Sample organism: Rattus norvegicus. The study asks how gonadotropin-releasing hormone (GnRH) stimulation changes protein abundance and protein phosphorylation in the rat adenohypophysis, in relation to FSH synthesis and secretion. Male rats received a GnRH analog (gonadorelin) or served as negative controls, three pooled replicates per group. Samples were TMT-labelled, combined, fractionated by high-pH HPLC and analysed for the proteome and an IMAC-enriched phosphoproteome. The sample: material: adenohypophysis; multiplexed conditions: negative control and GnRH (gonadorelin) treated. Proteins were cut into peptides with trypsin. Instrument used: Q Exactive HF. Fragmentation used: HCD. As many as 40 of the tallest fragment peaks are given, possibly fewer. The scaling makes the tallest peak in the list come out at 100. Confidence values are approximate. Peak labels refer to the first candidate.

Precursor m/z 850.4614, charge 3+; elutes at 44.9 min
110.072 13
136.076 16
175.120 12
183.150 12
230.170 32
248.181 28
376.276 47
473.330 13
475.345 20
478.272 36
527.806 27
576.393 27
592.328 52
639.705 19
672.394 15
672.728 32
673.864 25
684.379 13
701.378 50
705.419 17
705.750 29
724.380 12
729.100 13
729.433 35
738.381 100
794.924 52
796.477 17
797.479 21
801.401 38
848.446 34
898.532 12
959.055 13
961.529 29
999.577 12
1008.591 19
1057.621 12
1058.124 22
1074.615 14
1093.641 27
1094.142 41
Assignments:
136.076	immonium Y
230.170	cleaved tag
376.276	y1
684.379	b7^2
Proposed peptide: [TMT6plex]-C[Carbamidomethyl]K[TMT6plex]LC[Carbamidomethyl]SLFYTNEEVAK[TMT6plex] (50%)